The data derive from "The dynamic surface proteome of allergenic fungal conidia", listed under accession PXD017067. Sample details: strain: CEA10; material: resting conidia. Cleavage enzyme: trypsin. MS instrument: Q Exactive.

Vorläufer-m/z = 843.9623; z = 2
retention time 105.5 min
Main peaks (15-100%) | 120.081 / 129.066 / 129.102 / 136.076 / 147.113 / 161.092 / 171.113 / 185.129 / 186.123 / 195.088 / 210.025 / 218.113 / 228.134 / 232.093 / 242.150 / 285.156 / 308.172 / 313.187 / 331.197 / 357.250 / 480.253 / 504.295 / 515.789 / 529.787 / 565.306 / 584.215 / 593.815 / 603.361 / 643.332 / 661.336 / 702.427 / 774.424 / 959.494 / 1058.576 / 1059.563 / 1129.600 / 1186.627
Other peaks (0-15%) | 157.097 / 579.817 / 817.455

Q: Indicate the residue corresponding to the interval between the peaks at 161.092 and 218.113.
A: The separation is 57.021, consistent with glycine (G) at residue mass 57.021.

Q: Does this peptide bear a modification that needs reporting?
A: No, nothing to report.

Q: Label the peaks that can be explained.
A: 161.092 [y2], 218.113 [y3], 331.197 [y4], 232.093 [b3], 661.336 [b7], 774.424 [b8], 959.494 [b11], 480.253 [b11(2+)], 1058.576 [b12], 529.787 [b12(2+)], 1129.600 [b13], 565.306 [b13(2+)], 1186.627 [b14], 593.815 [b14(2+)], 313.187 [y4-18], 643.332 [b7-18], 228.134 [int GVA], 242.150 [int IAG], 285.156 [int AGGV]

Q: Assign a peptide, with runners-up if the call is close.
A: SSGMGKIIAGGVAGVALGAA
Est. probability: 0.99

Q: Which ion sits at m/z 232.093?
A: What appears at m/z 232.093 is b3, namely the first 3 residues (SSG), charge 1+.